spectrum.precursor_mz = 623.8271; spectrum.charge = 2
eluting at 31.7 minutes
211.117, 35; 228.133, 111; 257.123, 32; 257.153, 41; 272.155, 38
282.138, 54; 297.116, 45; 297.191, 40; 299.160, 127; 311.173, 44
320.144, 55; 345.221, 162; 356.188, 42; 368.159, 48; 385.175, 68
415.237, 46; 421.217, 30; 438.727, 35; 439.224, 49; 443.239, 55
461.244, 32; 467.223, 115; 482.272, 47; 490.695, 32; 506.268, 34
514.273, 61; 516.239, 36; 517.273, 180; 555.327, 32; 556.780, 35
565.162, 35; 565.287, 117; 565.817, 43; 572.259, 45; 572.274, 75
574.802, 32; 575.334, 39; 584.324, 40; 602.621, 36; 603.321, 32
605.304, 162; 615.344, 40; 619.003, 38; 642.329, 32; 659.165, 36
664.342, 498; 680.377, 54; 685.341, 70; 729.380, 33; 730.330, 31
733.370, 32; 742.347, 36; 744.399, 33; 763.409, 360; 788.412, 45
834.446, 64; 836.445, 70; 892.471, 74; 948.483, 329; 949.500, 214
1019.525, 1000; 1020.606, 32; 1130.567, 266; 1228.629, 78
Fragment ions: 345.221 = y3, 517.273 = y5, 664.342 = y6, 763.409 = y7, 834.446 = y8, 948.483 = y10, 1019.525 = y11, 228.133 = b2, 356.188 = b4, 1130.567 = y12-NH3, 565.287 = y12-H2O²⁺, 467.223 = b6-NH3, 257.123 = QAG internal
Assignment: VQAGGAVFGDIGR
Match probability: 0.99
Modifications: none
Chemical formula: C54H87N17O17
Theoretical neutral mass: 1245.6466 Da
Mass error: -5.6 ppm
Backbone bonds with an ion: 8 of 12
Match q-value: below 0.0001
Protein: Putative auto-transporter adhesin head GIN domain-containing protein (CCNA_01303, A0A0H3C707)
Taxon: Caulobacter vibrioides
Order not fixed by the main ion series: V1-Q2, G9-D10, I11-R13

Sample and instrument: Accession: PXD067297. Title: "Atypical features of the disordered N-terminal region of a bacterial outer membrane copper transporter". In terms of species, the sample is from Caulobacter vibrioides NA1000. Sample details: strain: NA1000; medium: PYE. The peptides result from digestion with trypsin. Measured on timsTOF Pro.